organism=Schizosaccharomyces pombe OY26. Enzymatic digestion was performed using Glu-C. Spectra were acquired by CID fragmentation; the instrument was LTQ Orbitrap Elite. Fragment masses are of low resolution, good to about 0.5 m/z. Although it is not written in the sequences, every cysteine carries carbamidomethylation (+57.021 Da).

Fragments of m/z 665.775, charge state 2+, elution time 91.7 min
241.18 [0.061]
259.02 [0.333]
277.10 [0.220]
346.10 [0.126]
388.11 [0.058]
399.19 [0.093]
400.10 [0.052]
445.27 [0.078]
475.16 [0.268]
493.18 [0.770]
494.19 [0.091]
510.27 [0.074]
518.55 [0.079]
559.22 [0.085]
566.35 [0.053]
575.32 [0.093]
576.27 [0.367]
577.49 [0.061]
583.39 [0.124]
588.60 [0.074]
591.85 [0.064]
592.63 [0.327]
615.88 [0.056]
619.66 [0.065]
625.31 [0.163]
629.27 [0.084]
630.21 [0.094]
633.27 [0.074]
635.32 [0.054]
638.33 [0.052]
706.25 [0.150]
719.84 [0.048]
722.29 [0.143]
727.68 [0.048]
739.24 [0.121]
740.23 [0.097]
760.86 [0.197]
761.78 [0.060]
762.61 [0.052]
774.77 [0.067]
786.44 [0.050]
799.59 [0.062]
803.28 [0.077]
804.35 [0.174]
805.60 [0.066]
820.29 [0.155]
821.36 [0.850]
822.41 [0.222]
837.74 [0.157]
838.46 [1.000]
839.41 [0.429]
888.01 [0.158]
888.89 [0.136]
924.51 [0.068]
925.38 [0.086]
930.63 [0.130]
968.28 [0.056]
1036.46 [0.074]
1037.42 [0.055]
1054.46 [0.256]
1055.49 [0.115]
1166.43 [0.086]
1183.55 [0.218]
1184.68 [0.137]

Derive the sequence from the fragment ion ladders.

The precursor is at m/z 665.775, its charge is 2+, and its neutral mass is 1329.535 Da.

In the y series, reading runs from the C-terminus and begins at water plus a proton (19.018):
y2 277.10: +258.08 = possibly E + E
y4 493.18: +216.08 = maybe D + T, or E + S; order not shown
y6 706.25: +213.07 = maybe G + R, or N + V; order not shown
y7 821.36: +115.11 = D
y8 968.28: +146.92 = F
Whole peptide (MH+) minus the last y ion: 362.26 = an unassigned stretch

b series | from N-terminus | start H+ (1.007):
b 510.27: +509.26 = an unassigned stretch
b 625.31: +115.04 = D
b 739.24: +113.93 = N
b 838.46: +99.22 = V
b 925.38: +86.92 = S
b 1054.46: +129.08 = E
b 1183.55: +129.09 = E
What is left from the last b ion to MH+ less water: 128.98 = E

Together the steps give [gap 362.26]FDNVSEEE, with each open stretch written as its mass.

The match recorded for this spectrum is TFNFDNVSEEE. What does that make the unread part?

TFN accounts for the 362.26 gap (calc. 362.159).
Whole peptide: calculated 1329.536 Da, measured 1329.535.

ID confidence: firm
Marked peaks: y2 277.10 | b3-17 346.10 | y3-18 388.11 | y4-18 475.16 | y4 493.18 | y4 13C 494.19 | b4 510.27 | b5 625.31 | y6 706.25 | b6-17 722.29 | b6 739.24 | y7-18 803.28 | y7-17 804.35 | y7 821.36 | y7 13C 822.41 | b7 838.46 | b7 13C 839.41 | b8 925.38 | y8 968.28 | b9-18 1036.46 | b9 1054.46 | b9 13C 1055.49 | b10-17 1166.43 | b10 1183.55 | b10 13C 1184.68